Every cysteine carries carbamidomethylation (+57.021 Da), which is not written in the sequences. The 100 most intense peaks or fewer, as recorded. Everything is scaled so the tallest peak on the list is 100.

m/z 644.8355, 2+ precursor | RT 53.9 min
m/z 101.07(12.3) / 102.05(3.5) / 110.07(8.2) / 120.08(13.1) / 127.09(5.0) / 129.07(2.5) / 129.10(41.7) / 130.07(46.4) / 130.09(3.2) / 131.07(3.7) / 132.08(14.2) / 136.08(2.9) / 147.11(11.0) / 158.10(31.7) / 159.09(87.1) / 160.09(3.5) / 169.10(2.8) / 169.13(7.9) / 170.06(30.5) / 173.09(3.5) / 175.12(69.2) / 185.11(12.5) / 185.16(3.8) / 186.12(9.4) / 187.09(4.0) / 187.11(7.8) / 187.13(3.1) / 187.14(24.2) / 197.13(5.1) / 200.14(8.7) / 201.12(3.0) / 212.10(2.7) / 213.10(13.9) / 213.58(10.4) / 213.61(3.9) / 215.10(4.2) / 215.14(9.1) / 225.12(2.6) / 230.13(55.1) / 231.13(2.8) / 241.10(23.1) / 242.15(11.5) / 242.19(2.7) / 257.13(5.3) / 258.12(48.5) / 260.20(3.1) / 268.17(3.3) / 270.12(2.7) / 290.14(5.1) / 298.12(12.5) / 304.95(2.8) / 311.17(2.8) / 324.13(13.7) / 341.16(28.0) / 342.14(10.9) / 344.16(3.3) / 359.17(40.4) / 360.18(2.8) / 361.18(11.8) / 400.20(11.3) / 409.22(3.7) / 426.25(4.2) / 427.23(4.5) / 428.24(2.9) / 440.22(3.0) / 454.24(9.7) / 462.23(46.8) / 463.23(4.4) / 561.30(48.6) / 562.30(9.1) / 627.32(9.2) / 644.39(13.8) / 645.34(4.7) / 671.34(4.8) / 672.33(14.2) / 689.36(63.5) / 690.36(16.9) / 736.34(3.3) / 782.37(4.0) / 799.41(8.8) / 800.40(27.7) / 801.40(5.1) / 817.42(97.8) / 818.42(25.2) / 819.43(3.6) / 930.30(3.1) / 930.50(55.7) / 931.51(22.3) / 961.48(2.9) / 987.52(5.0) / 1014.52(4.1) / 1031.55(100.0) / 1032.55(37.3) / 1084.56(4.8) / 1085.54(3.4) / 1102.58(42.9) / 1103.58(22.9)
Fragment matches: 1031.55 [y9], 817.42 [y7], 159.09 [W immonium], 175.12 [y1], 689.36 [y6], 930.50 [y8], 230.13 [a2], 561.30 [y5], 258.12 [b2], 462.23 [y4], 1102.58 [y10], 359.17 [b3], 1032.55 [y9 M+1], 341.16 [b3-H2O], 800.40 [y7-NH3], 818.42 [y7 M+1], 187.14 [int(TL-CO)], 1103.58 [y10 M+1], 931.51 [y8 M+1], 690.36 [y6 M+1], 672.33 [y6-NH3], 101.07 [Q immonium], 361.18 [y3], 242.15 [int(LQ)], 400.20 [y7-H2O^2], 454.24 [b4-H2O], 215.14 [int(TL)], 562.30 [y5 M+1], 799.41 [y7-H2O], 257.13 [int(QQ)], 801.40 [y7-NH3 M+1], 290.14 [y2], 197.13 [int(TL-H2O)], 671.34 [y6-H2O], 1084.56 [y10-H2O], 463.23 [y4 M+1], 1014.52 [y9-NH3], 819.43 [y7 M+2], 160.09 [W immonium M+1], 173.09 [int(AT)], 344.16 [y3-NH3], 201.12 [int(VT)], 360.18 [b3 M+1], 231.13 [a2 M+1]
ID: WATLQQVTADR
Confidence: secure
Theoretical neutral mass: 1287.6571 Da | Precursor error: -0.5 ppm | Intensity explained: 71% | Bond coverage: 10 of 10 | Precursor neutral mass: 1287.656 Da | Order not shown by the fragments: none

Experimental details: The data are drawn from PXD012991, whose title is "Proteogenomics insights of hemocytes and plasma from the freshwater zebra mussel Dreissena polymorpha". The sample under study is from Dreissena polymorpha. The sample was digested using trypsin. Run on Q Exactive.